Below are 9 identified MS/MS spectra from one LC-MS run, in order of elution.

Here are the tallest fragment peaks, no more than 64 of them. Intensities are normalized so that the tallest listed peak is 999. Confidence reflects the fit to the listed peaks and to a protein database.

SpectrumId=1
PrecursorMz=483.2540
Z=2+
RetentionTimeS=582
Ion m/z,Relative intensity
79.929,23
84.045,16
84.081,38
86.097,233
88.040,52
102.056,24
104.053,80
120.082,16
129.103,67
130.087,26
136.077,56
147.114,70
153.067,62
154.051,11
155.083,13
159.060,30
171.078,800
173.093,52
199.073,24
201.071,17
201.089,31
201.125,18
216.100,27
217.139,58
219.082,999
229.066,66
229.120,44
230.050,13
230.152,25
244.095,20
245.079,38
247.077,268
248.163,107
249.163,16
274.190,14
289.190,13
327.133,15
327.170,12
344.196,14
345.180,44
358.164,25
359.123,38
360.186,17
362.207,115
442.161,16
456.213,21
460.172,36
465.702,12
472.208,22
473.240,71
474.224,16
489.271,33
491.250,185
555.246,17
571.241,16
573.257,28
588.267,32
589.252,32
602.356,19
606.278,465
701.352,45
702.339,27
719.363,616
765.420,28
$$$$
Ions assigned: y1 +K at 147.11, y3 +AA at 289.19, y5 +AE at 489.27, y6 +I at 602.36, y7 +Y at 765.42, b2 +AE at 201.09, y1-H2O at 129.10, y1-NH3 at 130.09, y2-NH3 at 201.13, a2 at 173.09, imm E-H2O at 84.05, imm K-NH3 at 84.08, imm L/I at 86.10, imm E at 102.06, imm Y at 136.08
Suggested sequence: AEYIAEAAK
Confidence in the match: 90%
Likely interfering peptide: DMLDENTK [z=2] - b2 at 247.08, y2 at 248.16, y3 at 362.21, y4 at 491.25, y5 at 606.28, y6 at 719.36

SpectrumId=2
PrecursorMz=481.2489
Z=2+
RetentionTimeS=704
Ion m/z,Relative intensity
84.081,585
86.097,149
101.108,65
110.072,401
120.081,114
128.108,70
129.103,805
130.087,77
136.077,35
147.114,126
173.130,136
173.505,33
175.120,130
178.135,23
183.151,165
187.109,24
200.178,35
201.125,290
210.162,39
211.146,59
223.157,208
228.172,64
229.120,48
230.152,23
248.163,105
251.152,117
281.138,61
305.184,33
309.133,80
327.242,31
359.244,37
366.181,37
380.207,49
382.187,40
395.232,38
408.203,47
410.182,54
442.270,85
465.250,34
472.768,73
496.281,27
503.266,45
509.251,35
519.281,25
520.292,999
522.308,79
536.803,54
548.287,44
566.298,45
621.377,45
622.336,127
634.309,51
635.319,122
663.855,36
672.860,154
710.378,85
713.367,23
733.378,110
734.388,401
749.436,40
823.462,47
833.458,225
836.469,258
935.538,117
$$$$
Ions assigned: y1 +K at 147.11, y2 +T at 248.16, y3 +G at 305.18, y5 +VD at 519.28, y6 +D at 634.31, y7 +V at 733.38, b2 +DI at 229.12, y1-H2O at 129.10, y1-NH3 at 130.09, y2-H2O at 230.15, a2 at 201.13, imm K-NH3 at 84.08, imm L/I at 86.10, imm K at 101.11
Suggested sequence: DIVDVDGTK
Confidence in the match: 90%

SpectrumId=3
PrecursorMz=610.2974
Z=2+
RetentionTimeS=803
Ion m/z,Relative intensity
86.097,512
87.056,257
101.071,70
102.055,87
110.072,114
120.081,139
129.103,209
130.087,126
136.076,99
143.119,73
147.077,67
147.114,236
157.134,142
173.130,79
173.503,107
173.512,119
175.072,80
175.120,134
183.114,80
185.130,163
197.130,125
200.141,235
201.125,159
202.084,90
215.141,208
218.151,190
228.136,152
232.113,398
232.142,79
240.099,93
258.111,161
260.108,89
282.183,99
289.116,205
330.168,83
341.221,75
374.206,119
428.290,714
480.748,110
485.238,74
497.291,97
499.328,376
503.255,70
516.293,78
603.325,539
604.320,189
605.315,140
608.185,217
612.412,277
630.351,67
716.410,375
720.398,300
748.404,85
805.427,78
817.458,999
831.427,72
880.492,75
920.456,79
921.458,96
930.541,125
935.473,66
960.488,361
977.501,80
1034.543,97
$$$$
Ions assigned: y1 +K at 147.11, y2 +A at 218.15, y7 at 748.40, y9 +PD at 960.49, y9++ at 480.75, b2 +C[+57.0215]V at 260.11, y1-H2O at 129.10, y1-NH3 at 130.09, y2-H2O at 200.14, y2-NH3 at 201.13, a2 at 232.11, imm L/I at 86.10
Suggested sequence: C[+57.0215]VPDTVLC[+57.0215]GAK
Confidence in the match: 90%

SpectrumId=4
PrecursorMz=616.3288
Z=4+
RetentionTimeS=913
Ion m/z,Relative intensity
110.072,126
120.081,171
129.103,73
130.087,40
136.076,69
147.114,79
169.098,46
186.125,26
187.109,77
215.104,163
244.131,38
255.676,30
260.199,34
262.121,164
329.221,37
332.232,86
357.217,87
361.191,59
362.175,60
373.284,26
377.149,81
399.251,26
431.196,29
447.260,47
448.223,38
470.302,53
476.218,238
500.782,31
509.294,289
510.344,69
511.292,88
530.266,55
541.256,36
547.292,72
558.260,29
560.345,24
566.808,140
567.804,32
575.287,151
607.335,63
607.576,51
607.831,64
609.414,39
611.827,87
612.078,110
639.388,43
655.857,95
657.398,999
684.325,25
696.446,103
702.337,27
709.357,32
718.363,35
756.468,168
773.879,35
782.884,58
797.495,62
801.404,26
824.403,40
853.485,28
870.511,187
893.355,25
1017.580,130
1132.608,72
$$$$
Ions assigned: y1 +K at 147.11, y2 +L at 260.20, y3 +I at 373.28, y4 +H at 510.34, y4++ at 255.68, y5 +V at 609.41, y6 +S at 696.45, y7 +T at 797.50, y7++ at 399.25, y11++ at 607.34, y12++ +P at 655.86, b6 at 702.34, b7 +V at 801.40, b13++ at 718.36, b14++ +E at 782.88, y1-H2O at 129.10, y1-NH3 at 130.09, b6-H2O at 684.33, b13-H2O++ at 709.36, b14-H2O++ at 773.88, b15-H2O++ at 824.40, precursor-H2O++++ at 611.83, precursor-NH3++++ at 612.08, int KEV at 357.22, imm H at 110.07, y11++ isotope at 607.83
Suggested sequence: ETDKEVVLTHPADETTSVHILK
Confidence in the match: 99%

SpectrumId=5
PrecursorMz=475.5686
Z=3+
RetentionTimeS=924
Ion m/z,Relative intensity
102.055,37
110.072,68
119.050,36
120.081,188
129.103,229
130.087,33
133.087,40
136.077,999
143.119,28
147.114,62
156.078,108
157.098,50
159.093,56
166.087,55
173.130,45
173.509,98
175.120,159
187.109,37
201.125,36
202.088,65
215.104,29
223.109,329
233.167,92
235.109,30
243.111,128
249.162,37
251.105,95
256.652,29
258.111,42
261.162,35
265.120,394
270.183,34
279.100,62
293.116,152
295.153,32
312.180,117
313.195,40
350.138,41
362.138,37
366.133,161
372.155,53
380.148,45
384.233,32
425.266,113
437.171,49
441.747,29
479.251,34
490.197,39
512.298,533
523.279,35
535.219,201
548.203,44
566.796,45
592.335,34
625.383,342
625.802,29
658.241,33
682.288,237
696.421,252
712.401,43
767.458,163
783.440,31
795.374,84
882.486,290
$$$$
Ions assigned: y1 +R at 175.12, y2 +H at 312.18, y3 +L at 425.27, y4 +S at 512.30, y4++ at 256.65, y5 +L at 625.38, y5++ at 313.20, y6 +A at 696.42, y7 +A at 767.46, y7++ at 384.23, y8 +D at 882.49, y8++ at 441.75, y9++ +Y at 523.28, y10++ +S at 566.80, b2 +YE at 293.12, b3 +S at 380.15, b5 +YD at 658.24, y2-NH3 at 295.15, b3-H2O at 362.14, a2 at 265.12, int LS-CO at 173.13, int LS at 201.13, int SY-CO at 223.11, int SY at 251.11, int DAA at 258.11, int YD at 279.10, int YDA at 350.14, int SYD at 366.13, int SYDA at 437.17, imm E at 102.06, imm H at 110.07, imm Y at 136.08
Suggested sequence: YESYDAALSLHR
Confidence in the match: 99%

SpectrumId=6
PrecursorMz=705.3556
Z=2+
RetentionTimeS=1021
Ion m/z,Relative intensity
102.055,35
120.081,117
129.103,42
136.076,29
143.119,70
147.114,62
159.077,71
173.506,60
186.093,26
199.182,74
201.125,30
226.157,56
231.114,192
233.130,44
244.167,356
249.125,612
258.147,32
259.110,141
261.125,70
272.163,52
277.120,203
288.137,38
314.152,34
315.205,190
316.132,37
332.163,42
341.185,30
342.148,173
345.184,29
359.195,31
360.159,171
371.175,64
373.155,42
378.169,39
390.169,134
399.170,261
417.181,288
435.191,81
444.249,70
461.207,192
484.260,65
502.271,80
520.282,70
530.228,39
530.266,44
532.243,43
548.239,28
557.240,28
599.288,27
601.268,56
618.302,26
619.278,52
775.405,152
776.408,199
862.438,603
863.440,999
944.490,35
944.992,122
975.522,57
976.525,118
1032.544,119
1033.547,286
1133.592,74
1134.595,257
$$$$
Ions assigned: y1 +K at 147.11, y2 +P at 244.17, y3 +A at 315.21, y4 +E at 444.25, y7 +APY at 775.41, y8 +S at 862.44, y9 +I at 975.52, y10 +G at 1032.54, y11 +T at 1133.59, b2 +EF at 277.12, b3 +T at 378.17, b4 +G at 435.19, y1-H2O at 129.10, y2-H2O at 226.16, b2-H2O at 259.11, b3-H2O at 360.16, b4-H2O at 417.18, b5-H2O at 530.27, a1 at 102.06, a2 at 249.13, int TG at 159.08, int IS at 201.13, int PY-CO at 233.13, int GIS at 258.15, int PY at 261.13, int TGI at 272.16, int APY at 332.16, int TGIS at 359.20, int PYE at 390.17, int APYE at 461.21, imm F at 120.08, imm Y at 136.08
Suggested sequence: EFTGISAPYEAPK
Confidence in the match: 99%

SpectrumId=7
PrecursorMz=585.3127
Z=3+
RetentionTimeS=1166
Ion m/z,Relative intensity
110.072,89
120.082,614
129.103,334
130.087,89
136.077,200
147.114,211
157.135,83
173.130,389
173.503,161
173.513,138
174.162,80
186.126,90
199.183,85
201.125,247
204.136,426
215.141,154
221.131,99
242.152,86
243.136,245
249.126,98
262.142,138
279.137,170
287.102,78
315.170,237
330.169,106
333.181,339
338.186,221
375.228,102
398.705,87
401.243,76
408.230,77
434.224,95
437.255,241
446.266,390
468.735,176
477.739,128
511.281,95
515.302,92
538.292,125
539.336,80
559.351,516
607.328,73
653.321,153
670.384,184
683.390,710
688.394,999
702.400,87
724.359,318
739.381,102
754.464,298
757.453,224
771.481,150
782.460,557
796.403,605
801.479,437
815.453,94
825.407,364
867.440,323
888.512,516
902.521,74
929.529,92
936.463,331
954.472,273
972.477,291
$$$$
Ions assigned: y1 +K at 147.11, y2 +D at 262.14, y3 +L at 375.23, y4 +Y at 538.29, y5 +D at 653.32, y6 +A at 724.36, y7 +T at 825.41, y8 +F at 972.48, b5 at 539.34, b7 +SG at 683.39, b8 +V at 782.46, b9 +F at 929.53, y1-H2O at 129.10, y1-NH3 at 130.09, y8-H2O at 954.47, y8-H2O++ at 477.74, a8 at 754.46, imm F at 120.08, imm Y at 136.08
Suggested sequence: ARPITSGVFTADYLDK
Confidence in the match: 99%

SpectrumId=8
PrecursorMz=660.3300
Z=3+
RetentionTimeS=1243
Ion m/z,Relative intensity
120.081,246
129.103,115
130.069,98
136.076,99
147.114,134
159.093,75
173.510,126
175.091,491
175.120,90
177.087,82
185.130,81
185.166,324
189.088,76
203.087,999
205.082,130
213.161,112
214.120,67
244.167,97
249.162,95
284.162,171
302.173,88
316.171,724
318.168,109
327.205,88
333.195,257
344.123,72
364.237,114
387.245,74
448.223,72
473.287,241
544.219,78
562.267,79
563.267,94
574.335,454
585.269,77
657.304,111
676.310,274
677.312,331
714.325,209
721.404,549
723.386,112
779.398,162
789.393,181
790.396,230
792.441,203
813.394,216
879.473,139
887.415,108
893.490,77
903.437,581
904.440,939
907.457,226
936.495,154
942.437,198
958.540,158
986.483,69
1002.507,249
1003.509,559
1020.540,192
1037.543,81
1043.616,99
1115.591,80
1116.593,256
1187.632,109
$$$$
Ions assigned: y1 +R at 175.12, y4 +AQV at 473.29, y5 +T at 574.34, y6 +F at 721.40, y7 +A at 792.44, y8 +S at 879.47, y9 +G at 936.50, y10 +T at 1037.54, b5 at 544.22, b6 +L at 657.30, b7 +G at 714.33, b8 +V at 813.39, b9 +E at 942.44, b12-H2O++ at 585.27, int FTAQ at 448.22, imm F at 120.08
Suggested sequence: DSGHFLGVETGSAFTAQVR
Confidence in the match: 99%

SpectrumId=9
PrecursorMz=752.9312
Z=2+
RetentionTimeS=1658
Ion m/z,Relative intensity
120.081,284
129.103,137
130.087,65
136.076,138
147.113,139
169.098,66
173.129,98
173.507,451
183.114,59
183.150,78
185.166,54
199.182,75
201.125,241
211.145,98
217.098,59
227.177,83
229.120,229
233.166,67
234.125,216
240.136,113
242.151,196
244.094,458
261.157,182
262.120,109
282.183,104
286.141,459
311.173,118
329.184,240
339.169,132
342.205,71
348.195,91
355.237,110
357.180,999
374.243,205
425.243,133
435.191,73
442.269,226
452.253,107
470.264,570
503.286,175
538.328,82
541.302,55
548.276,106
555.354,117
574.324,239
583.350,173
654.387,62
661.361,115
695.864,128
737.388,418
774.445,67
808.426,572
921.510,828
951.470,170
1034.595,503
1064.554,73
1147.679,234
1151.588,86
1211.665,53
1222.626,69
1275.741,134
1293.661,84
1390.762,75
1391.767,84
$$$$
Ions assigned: y1 +K at 147.11, y3 +C[+57.0215]Q at 435.19, y4 +L at 548.28, y5 +L at 661.36, y6 +L at 774.45, y11 at 1391.77, b2 +LF at 261.16, b4 +EI at 503.29, y1-H2O at 129.10, y1-NH3 at 130.09, a2 at 233.17, imm F at 120.08
Suggested sequence: LFEILDLLLC[+57.0215]QK
Confidence in the match: 90%
Close rivals: IDGALILAYAELNK with an M+1 precursor (10%)

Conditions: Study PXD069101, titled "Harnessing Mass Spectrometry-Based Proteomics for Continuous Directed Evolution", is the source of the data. This one is from Saccharomyces cerevisiae. Conditions of this sample: method: nano C18 LC, Orbitrap Fusion DDA, label-free. The peptides come from proteins digested with trypsin. Fragmentation was done with HCD.